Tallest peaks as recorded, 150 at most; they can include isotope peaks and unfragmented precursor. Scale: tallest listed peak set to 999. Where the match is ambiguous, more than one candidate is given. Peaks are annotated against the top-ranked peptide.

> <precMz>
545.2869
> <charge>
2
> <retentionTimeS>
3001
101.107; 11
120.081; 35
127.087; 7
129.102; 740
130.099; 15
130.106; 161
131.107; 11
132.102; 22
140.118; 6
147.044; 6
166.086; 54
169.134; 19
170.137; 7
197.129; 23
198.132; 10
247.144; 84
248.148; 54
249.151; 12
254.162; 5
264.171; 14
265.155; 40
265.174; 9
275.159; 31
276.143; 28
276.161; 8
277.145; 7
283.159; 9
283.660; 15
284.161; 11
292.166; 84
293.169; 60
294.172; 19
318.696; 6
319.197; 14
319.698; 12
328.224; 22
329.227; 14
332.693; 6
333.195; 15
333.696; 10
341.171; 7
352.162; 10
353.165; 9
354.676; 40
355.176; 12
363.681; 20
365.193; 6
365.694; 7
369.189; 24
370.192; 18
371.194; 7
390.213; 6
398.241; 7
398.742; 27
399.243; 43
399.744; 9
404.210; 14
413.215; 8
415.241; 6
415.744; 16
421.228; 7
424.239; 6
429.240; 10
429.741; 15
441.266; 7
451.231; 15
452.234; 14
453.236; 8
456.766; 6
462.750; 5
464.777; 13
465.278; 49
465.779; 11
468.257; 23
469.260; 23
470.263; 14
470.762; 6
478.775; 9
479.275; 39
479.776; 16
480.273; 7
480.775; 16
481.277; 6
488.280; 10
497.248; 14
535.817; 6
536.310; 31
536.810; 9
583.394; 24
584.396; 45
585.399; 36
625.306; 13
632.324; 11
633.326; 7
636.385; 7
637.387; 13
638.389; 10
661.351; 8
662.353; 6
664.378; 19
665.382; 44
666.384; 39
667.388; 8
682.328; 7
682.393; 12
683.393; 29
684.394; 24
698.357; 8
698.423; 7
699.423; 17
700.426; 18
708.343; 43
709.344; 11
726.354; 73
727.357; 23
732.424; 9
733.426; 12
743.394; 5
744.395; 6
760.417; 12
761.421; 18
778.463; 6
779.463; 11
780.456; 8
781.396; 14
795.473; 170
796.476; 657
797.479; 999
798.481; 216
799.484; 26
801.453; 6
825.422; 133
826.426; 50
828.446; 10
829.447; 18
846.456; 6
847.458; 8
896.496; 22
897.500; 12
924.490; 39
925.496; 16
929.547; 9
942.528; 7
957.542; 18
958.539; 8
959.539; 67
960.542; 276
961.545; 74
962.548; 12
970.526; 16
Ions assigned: 120.081 immonium F; 166.086 y1; 247.144 y2-H2O; 254.162 b2; 265.155 y2; 354.676 b6-H2O^2; 355.176 b6-H2O^2 13C; 363.681 b6^2; 365.193 b3-NH3; 404.210 b7-H2O^2; 413.215 b7^2; 462.750 b8^2; 497.248 b4; 625.306 b5; 698.357 a6; 726.354 b6; 727.357 b6 13C; 825.422 b7; 826.426 b7 13C; 896.496 a8; 897.500 a8 13C; 924.490 b8; 925.496 b8 13C
Candidate sequences:
- RPQDQTVVF (0.90)
Elemental formula: C48H76N14O15
Theoretical neutral mass: 1088.5615 Da
Error: -2.0 ppm
Cleavages seen: 6 of 8
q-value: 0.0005
Precursor neutral mass: 1088.559 Da

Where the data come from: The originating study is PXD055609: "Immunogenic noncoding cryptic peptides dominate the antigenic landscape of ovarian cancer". Species of origin: Homo sapiens. Sample details: clinical group: metastatic ovarian cancer; extract: HLA class I immunopeptidome. Protease: none. Setup: Orbitrap Eclipse, HCD.